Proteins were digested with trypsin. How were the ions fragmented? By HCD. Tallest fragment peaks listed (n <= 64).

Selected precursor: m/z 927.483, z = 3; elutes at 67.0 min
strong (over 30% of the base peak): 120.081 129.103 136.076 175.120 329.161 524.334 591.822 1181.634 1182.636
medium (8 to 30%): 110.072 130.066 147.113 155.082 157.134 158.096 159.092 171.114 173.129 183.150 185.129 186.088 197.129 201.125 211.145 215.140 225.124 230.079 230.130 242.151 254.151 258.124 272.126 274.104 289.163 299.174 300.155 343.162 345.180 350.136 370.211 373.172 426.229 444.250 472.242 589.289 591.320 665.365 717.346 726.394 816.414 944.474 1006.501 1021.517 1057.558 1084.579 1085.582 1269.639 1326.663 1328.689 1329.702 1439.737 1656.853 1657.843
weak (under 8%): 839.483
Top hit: WAAINAIGQLSTDLGPDLQVQYHNR
Match confidence: 90%
Lower-ranked matches: none close
Chemical formula: C123H190N36O38 | Calculated monoisotopic mass: 2779.4042 Da | Measured neutral mass: 2779.427 Da | Order not fixed by the main ion series: W1-A2, I4-D13, P16-D17, Y22-H23
Fragment matches: [(110.072, "H immonium"), (136.076, "Y immonium"), (158.096, "y1-NH3"), (159.092, "W immonium"), (175.120, "y1"), (230.130, "a2"), (242.151, "int(AIG)"), (258.124, "b2"), (289.163, "y2"), (299.174, "int(AIN)"), (329.161, "b3"), (370.211, "int(AAIN)"), (589.289, "y4"), (717.346, "y5"), (816.414, "y6"), (944.474, "y7"), (1057.558, "y8"), (1269.639, "y10"), (1326.663, "y11"), (1439.737, "y12")]